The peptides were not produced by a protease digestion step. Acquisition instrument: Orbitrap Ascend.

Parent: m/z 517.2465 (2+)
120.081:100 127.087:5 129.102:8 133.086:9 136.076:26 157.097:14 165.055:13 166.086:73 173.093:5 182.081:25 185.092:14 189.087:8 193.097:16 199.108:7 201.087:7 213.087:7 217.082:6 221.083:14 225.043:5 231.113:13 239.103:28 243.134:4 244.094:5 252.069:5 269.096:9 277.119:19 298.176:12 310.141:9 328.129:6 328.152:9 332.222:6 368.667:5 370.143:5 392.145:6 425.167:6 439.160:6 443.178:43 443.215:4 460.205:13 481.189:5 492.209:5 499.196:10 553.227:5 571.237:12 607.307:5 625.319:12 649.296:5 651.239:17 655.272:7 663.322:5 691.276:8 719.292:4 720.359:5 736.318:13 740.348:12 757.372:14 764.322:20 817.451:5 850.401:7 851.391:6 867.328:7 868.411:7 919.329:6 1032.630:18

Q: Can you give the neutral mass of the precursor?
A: Using (m/z − 1.00728) × 2, the mass is 1032.478 Da.

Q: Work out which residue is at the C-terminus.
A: F (phenylalanine).

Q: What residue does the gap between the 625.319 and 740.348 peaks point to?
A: Observed 115.029, residue mass 115.027, matched to aspartate (D).

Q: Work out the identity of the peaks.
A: y1+ +F 166.09, y6+ 736.32, b2+ +SP 185.09, b3+ +I 298.18, b6+ +PTE 625.32, b7+ +D 740.35, b8+ +Q 868.41, y2-NH3+ 277.12, y3-NH3+ 392.15, y6-NH3+ 719.29, b6-H2O+ 607.31, b8-H2O+ 850.40, a2+ 157.10, PTE-H2O internal 310.14, PTE internal 328.15, PTED internal 443.18, PTEDQ internal 571.24, F immonium 120.08

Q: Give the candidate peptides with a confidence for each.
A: SPIPTEDQF (0.99)